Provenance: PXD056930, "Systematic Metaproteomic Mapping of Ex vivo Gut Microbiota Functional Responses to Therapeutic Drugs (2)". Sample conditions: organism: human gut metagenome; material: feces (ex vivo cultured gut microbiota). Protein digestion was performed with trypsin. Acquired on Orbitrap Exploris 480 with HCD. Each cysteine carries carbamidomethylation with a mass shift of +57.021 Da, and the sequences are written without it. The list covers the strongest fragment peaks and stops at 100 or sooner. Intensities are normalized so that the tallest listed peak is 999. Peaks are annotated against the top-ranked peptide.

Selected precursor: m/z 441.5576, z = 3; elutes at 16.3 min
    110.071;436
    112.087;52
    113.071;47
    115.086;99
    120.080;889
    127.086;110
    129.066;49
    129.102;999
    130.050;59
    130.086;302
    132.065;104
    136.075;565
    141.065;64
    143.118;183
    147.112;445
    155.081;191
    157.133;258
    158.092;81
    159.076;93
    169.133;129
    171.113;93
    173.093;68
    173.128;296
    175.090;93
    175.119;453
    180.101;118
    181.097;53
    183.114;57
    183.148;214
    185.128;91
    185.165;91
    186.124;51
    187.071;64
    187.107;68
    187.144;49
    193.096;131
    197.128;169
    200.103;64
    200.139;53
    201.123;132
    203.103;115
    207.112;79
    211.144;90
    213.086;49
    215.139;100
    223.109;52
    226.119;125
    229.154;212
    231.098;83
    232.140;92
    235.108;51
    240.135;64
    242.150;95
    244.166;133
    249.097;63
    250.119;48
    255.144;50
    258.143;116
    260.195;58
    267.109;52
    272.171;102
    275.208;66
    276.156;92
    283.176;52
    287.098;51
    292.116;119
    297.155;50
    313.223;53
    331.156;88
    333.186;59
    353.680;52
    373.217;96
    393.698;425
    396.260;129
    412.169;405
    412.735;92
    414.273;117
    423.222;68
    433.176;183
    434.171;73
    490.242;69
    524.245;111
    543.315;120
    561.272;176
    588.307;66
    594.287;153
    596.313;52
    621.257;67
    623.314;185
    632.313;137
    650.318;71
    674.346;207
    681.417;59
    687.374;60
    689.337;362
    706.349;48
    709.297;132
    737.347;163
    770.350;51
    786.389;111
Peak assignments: {"y1": 147.112, "y2": 276.156, "y3": 423.222, "y5": 594.287, "b2": 200.139, "b3": 313.223, "b4": 414.273, "b5": 543.315, "b8": 786.389, "b8++": 393.698, "y1-H2O": 129.102, "y1-NH3": 130.086, "y2-H2O": 258.143, "b2-NH3": 183.114, "b4-H2O": 396.260, "DGN internal": 287.098, "imm F": 120.080}
Interpretation: KALTEADGNFEK (very high, 99%)
Explained intensity: 30% | Bond coverage: 9 of 11 | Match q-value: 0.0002 | Order taken from the database: K1-A2, A6-D7